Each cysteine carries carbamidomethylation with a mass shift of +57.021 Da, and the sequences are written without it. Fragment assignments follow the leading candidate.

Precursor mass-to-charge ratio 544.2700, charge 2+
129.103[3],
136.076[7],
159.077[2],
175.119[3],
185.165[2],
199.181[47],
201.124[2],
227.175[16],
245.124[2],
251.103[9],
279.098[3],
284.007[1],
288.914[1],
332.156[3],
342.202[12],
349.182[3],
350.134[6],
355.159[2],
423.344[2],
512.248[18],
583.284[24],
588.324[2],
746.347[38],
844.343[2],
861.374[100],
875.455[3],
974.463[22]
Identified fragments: y1 +R 175.119 | y3 +SS 349.182 | y4 +Y 512.248 | y5 +A 583.284 | y6 +Y 746.347 | y7 +D 861.374 | y8 +L 974.463 | b2 +LL 227.175 | b3 +D 342.202 | y2-NH3 245.124 | y3-NH3 332.156 | y7-NH3 844.343 | a2 199.181 | internal YS 251.103 | internal DY 279.098 | internal DYA 350.134 | imm(Y) 136.076
Proposed sequence: LLDYAYSSR
ID confidence: probable
Mods: none; Calculated monoisotopic mass: 1086.5346 Da; Precursor mass error: -8.4 ppm; Matched intensity: 94%; Bonds covered: 7 of 8; Source protein: Ectoderm-neural cortex protein 1 (ENC1, O14682); Position in protein: 101-109; Taxon: Homo sapiens

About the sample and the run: Sample from Homo sapiens. The technique used to fragment the peptides was HCD.